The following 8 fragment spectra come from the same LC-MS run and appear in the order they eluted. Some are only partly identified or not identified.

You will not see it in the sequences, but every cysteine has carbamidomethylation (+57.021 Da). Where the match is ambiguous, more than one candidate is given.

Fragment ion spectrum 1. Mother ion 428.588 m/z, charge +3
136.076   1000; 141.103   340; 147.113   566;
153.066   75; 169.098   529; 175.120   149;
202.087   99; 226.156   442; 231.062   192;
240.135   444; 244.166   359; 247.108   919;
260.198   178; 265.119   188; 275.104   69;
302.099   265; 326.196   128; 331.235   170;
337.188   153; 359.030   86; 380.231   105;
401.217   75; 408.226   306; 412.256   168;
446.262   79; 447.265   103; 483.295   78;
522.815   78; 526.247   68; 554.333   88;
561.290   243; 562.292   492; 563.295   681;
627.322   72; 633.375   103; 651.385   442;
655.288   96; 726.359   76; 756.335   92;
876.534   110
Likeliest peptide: PAAPAPKPAAPAPK - 99%
Explained intensity: 45% | From protein: Ribosomal protein L23A (RpL23A, Q5UAR5)
Identified fragments:
147.113  y1
244.166  y2
412.256  y4
483.295  y5
554.333  y6
651.385  y7
326.196  y7 2+
876.534  y9
522.815  y11 2+
169.098  b2
240.135  b3
337.188  b4
408.226  b5
633.375  b7
226.156  y2-H2O
141.103  a2
380.231  a5

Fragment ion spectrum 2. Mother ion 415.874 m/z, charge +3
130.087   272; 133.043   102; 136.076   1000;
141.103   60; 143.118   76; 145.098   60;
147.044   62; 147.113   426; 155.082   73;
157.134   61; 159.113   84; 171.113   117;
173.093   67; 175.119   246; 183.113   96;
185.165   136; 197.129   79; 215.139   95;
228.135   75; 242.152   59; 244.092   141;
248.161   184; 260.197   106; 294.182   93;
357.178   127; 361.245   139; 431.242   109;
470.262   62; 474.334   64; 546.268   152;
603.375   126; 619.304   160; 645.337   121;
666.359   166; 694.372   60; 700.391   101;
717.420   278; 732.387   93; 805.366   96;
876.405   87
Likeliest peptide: GALGAACVN[+0.9840]HFK - 99%
Explained intensity: 27% | From protein: Dihydropteridine reductase (101742526, A0A8R2M6A5)
Identified fragments:
147.113  y1
294.182  y2
431.242  y3
546.268  y4
645.337  y5
805.366  y6
876.405  y7
242.152  b3
130.087  y1-NH3
133.043  imm. C(cam)

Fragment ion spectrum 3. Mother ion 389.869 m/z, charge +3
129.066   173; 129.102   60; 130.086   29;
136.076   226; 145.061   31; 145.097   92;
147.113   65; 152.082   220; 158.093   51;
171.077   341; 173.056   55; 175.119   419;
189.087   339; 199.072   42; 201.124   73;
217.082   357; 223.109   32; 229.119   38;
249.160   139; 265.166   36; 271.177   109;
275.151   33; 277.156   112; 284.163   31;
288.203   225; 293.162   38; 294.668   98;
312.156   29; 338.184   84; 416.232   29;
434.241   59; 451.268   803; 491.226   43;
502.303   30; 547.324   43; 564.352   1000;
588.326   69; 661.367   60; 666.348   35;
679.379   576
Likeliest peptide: [+42.0106]-HIDTAHLYR - 85%
Explained intensity: 34%
Identified fragments:
175.119  y1
338.184  y2
451.268  y3
588.326  y4
294.668  y4 2+
293.162  b2
158.093  y1-NH3
434.241  y3-NH3
275.151  b2-H2O
491.226  b4-H2O
152.082  a1
265.166  a2
136.076  imm. Y

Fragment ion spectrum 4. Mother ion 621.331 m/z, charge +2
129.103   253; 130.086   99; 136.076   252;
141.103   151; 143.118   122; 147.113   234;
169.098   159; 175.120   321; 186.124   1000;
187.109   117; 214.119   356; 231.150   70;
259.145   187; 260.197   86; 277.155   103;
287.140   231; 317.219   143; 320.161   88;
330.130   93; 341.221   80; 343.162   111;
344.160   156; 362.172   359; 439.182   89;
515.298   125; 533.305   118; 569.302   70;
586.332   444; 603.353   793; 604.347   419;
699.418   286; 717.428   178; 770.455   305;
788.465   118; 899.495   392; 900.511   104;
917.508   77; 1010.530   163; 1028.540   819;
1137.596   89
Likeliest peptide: no confident match

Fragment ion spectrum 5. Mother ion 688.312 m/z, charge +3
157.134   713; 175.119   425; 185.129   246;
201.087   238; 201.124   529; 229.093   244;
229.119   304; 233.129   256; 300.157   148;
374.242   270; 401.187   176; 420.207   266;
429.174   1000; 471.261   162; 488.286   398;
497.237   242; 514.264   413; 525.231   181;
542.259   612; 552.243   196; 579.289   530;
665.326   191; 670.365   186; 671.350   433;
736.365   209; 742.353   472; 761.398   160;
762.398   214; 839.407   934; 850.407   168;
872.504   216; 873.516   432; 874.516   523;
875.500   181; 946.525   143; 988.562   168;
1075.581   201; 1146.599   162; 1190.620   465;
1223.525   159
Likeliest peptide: LGEHDLANEDEPYGFAER selected as M+1 - 99%
Explained intensity: 28% | From protein: Peptidase S1 domain-containing protein (A0A8R2C9V5)
Identified fragments:
175.119  y1
579.289  y5
742.353  y6
839.407  y7
420.207  y7 2+
300.157  b3
552.243  b5
665.326  b6
736.365  b7
850.407  b8
1223.525  b11

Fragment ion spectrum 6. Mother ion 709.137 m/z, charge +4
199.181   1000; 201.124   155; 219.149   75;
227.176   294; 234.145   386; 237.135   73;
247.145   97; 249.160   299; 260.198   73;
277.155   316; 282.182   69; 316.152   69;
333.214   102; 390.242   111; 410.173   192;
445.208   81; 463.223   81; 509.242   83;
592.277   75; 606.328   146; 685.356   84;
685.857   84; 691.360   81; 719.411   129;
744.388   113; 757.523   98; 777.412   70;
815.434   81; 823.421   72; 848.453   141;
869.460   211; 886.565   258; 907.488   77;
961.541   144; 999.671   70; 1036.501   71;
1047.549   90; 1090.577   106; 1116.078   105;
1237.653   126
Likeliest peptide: IIYLVHDELKDKQFELELSWVSK selected as M+1 - 99%
Explained intensity: 69% | From protein: Proteasome subunit alpha type (732922, Q1HQ44)
Identified fragments:
234.145  y2
333.214  y3
606.328  y5
719.411  y6
848.453  y7
961.541  y8
1090.577  y9
1237.653  y10
1047.549  y17 2+
1116.078  y18 2+
744.388  y18 3+
777.412  y19 3+
869.460  y21 3+
227.176  b2
390.242  b3
199.181  a2
201.124  internal LS
237.135  internal VH
249.160  internal IY-CO
277.155  internal IY

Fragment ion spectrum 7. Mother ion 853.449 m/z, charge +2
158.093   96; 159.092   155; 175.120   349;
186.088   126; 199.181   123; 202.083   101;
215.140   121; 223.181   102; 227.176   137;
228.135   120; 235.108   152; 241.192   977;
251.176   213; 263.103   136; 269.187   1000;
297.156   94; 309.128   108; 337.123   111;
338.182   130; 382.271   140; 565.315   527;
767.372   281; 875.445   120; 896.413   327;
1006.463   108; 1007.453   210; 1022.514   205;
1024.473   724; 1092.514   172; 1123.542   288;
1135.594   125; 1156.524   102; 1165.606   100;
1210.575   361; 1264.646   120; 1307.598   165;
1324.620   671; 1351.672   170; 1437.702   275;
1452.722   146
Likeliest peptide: [+42.0106]-LLINSVQESDAGVYR - 80%
Identified fragments:
175.120  y1
338.182  y2
565.315  y5
767.372  y7
896.413  y8
1024.473  y9
1123.542  y10
1210.575  y11
1324.620  y12
1437.702  y13
269.187  b2
382.271  b3
158.093  y1-NH3
1006.463  y9-H2O
1007.453  y9-NH3
1307.598  y12-NH3
251.176  b2-H2O
1351.672  b13-NH3
241.192  a2
199.181  internal LI-CO
202.083  internal NS
227.176  internal LI
228.135  internal IN

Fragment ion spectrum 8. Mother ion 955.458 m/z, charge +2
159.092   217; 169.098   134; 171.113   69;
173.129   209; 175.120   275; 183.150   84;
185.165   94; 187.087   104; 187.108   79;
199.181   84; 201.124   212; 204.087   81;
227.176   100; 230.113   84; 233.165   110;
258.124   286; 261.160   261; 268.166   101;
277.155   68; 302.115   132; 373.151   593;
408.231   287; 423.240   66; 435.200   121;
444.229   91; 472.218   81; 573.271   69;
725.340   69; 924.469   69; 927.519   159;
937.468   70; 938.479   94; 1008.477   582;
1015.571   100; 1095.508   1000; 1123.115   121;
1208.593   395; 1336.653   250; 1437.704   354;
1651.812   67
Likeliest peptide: AWDVTQISPWCAAFTR selected as M+1 - 99%
Explained intensity: 68% | From protein: Multiple inositol polyphosphate phosphatase 1 (A0A8R1WL63)
Identified fragments:
175.120  y1
423.240  y3
725.340  y6
1008.477  y8
1095.508  y9
1208.593  y10
1336.653  y11
1437.704  y12
1651.812  y14
258.124  b2
373.151  b3
472.218  b4
573.271  b5
444.229  a4
173.129  internal VT-CO
201.124  internal VT
230.113  internal TQ
302.115  internal WD
159.092  imm. W

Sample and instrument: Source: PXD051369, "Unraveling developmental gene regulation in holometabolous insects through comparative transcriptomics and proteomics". The specimen is from Bombyx mori. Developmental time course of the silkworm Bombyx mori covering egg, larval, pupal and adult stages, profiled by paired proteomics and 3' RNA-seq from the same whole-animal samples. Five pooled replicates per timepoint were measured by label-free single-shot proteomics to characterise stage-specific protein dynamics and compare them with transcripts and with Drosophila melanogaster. The sample: material: whole animal; time: pupa, day 3 post-pupation; stage: pupa. The protein sample was treated with trypsin for digestion. How were the spectra acquired? On Orbitrap Exploris 480, using HCD.